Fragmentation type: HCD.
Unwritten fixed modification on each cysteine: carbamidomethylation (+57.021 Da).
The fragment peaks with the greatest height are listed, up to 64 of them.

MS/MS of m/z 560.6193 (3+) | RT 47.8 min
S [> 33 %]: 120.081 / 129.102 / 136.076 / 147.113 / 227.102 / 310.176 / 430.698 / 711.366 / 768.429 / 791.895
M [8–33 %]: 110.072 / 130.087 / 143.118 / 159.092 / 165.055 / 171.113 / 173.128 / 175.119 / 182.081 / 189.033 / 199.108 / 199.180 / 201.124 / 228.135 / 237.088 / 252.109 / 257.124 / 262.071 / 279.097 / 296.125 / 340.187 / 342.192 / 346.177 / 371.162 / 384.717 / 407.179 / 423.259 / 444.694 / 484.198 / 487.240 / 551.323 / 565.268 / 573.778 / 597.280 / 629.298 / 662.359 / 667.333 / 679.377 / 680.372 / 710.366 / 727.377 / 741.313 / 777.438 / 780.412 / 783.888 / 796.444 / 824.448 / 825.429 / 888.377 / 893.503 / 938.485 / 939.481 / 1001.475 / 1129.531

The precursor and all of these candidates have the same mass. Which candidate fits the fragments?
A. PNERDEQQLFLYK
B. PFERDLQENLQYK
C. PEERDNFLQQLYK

The answer is PEERDNFLQQLYK, option C. Matched b and y ions stand at 7 for A, 6 for B and 17 for C.

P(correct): 0.99
Assigned peaks: imm(Y) 136.076, imm(F) 120.081, y(1)-H2O+ 129.102, y(1)+ 147.113, y(2)+ 310.176, y(12)++ 791.895, b(2)+ 227.102, y(11)++ 727.377, a(2)+ 199.108, y(5)+ 679.377, b(6)+ 741.313, b(7)+ 888.377, y(1)-NH3+ 130.087, b(6)++ 371.162, b(9)++ 565.268, b(10)++ 629.298, y(5)-NH3+ 662.359, b(7)++ 444.694, y(5)++ 340.187, b(8)+ 1001.475, y(3)+ 423.259, int. QQ 257.124, b(9)+ 1129.531, y(4)+ 551.323